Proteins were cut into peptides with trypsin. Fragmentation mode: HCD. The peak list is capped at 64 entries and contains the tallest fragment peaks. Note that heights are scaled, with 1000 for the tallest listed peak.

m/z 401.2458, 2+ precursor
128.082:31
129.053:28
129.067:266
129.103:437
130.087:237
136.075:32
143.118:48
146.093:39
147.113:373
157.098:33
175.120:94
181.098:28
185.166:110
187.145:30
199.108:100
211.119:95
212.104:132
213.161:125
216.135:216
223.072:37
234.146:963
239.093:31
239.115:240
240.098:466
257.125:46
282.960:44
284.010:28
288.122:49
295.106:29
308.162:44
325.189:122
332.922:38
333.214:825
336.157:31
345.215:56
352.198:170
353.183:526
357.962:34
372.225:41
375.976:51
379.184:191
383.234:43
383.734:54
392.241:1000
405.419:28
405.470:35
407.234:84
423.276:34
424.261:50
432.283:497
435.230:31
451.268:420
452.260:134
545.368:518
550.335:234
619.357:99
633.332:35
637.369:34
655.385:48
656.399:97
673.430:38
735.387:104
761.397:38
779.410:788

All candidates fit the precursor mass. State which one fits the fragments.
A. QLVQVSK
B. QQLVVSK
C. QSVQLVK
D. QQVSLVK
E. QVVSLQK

Answer: B (QQLVVSK).

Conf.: confident, 99%
Peaks accounted for:
ion	m/z
y1+	147.113
y2+	234.146
y3+	333.214
y4+	432.283
y5+	545.368
y6+	673.430
b2+	257.125
b6+	655.385
y1-H2O+	129.103
y1-NH3+	130.087
y2-H2O+	216.135
y6-NH3+	656.399
b2-H2O+	239.115
b2-NH3+	240.098
b3-H2O+	352.198
b3-NH3+	353.183
b4-H2O+	451.268
b5-H2O+	550.335
b6-H2O+	637.369
p-H2O++	392.241
internal LV-CO	185.166
internal LV	213.161